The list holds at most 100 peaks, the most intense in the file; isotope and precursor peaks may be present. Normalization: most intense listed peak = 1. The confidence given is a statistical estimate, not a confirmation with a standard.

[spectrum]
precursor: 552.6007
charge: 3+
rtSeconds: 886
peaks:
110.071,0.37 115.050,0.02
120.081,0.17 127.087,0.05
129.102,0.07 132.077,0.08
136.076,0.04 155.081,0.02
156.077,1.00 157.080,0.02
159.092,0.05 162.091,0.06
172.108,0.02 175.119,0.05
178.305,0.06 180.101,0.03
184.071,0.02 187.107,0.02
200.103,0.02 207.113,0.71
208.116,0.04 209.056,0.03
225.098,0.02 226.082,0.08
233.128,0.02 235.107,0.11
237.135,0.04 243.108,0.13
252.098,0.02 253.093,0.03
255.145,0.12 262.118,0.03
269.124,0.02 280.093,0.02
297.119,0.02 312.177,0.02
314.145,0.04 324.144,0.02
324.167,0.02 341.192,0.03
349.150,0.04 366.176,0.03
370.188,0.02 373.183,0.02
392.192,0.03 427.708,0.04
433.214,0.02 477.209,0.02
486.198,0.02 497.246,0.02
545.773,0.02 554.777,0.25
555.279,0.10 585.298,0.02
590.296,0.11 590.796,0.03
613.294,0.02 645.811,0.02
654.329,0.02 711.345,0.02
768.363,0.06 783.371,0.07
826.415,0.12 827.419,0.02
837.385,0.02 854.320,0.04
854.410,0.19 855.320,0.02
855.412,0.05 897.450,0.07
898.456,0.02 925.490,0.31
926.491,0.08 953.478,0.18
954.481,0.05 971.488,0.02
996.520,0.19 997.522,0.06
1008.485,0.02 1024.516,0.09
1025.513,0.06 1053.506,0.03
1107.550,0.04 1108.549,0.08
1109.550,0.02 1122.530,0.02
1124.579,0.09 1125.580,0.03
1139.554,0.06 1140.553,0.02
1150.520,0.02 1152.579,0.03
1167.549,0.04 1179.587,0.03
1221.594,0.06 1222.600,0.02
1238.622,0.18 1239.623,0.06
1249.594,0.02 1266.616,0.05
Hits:
- SFNQAPSRPSSGGGAVH	0.99
PTMs: none
Monoisotopic mass: 1654.7812 Da
Precursor error: -0.5 ppm
Matched intensity: 51%
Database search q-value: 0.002
Precursor neutral mass: 1654.780 Da
Cleavage: one end was not made by the enzyme
Assignments:
- y1, 156.077
- y2, 255.145
- y6, 497.246
- y9, 768.363
- y12, 1108.549
- y12++, 554.777
- y13, 1179.587
- y13++, 590.296
- y14++, 654.329
- y15++, 711.345
- b2, 235.107
- b3, 349.150
- b4, 477.209
- y2-H2O, 237.135
- y12-H2O++, 545.773
- y14-NH3++, 645.811
- a2, 207.113
- int GG, 115.050
- int QA-CO, 172.108
- int QA, 200.103
- int NQ, 243.108
- int FN, 262.118
- int NQA, 314.145
- int PSR, 341.192
- immonium H, 110.071
- immonium F, 120.081
- y1 isotope, 157.080
- a2 isotope, 208.116
- y12++ isotope, 555.279
- y13++ isotope, 590.796
- y12 isotope, 1109.550

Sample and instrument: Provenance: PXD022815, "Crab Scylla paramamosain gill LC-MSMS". Organism(s): Scylla paramamosain. Proteolysis: trypsin. Instrument: Orbitrap Fusion Lumos (fragmentation by HCD).